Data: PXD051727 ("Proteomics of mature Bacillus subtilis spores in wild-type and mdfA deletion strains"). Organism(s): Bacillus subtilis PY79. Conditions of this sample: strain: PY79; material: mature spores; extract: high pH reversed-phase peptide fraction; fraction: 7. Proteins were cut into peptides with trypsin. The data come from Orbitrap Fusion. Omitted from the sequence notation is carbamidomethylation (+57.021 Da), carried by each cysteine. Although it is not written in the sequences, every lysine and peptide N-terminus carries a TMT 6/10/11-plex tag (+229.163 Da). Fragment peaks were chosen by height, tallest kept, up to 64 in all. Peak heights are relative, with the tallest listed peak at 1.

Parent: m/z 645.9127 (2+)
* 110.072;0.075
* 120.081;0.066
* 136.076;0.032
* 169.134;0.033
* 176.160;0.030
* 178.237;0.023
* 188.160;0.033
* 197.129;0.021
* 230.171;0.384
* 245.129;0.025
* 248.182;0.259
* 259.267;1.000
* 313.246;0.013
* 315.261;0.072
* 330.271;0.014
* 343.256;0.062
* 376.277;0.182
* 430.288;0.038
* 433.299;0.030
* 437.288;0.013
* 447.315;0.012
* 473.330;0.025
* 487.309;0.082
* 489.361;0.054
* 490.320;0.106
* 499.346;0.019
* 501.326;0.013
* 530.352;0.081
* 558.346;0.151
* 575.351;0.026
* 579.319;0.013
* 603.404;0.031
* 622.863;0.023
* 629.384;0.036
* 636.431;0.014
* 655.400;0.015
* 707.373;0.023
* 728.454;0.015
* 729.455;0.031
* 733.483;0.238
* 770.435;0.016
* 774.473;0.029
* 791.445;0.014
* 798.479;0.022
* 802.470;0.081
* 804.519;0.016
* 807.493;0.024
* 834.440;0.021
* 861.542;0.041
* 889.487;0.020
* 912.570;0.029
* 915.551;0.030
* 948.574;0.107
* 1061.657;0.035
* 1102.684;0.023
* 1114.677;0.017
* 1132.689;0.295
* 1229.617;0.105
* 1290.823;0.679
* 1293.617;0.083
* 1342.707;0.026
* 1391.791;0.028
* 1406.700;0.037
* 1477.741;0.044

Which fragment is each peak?
- 376.28: y1
- 489.36: y2
- 636.43: y3
- 733.48: y4
- 804.52: y5
- 861.54: y6
- 948.57: y7
- 343.26: b1
- 430.29: b2
- 487.31: b3
- 558.35: b4
- 655.40: b5
- 802.47: b6
- 915.55: b7
- 315.26: a1
- 530.35: a4
- 774.47: a6
- 1290.82: precursor
- 120.08: imm. F
- 230.17: cleaved tag

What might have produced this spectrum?
LSGAPFIK (confidence 0.99)